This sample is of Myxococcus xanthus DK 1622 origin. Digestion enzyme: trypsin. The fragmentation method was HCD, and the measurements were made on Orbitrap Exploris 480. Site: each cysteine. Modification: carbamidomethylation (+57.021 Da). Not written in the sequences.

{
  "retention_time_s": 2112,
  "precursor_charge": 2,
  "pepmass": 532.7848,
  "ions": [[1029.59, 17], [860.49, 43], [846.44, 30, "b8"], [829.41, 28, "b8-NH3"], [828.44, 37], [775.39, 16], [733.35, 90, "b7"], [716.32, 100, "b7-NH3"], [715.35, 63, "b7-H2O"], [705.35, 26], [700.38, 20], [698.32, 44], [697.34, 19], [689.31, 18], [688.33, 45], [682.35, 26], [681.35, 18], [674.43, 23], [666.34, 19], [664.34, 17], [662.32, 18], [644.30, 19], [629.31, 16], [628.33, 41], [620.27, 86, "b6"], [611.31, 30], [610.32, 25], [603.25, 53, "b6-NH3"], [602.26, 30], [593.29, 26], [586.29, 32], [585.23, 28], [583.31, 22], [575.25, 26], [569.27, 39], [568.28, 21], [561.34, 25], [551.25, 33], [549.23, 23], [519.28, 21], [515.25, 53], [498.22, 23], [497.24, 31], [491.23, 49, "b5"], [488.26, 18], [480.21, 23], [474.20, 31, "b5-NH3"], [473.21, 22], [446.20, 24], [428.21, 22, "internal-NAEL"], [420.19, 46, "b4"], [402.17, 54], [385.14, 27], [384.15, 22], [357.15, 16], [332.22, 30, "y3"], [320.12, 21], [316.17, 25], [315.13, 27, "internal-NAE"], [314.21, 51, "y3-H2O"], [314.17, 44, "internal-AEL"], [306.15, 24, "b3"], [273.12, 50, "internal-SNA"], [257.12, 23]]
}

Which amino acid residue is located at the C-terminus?
L/I, that is, leucine or isoleucine.

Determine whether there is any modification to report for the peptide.
Nope.

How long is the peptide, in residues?
It has 10 residues.

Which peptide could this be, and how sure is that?
AFSNAELLSL
Assignment confidence: secure
Next best: none close

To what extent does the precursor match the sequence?
Error in ppm: +0.1 (calculated m/z 532.7848).

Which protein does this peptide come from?
Type III secretion apparatus protein, YscI/HrpB family (MXAN_2438, Q1D9L5), residues 96 to 105.

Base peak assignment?
The identity of the m/z 716.32 peak is b7-NH3: the first 7 residues (AFSNAEL), charge 1+ after loss of ammonia.

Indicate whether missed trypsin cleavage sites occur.
None present.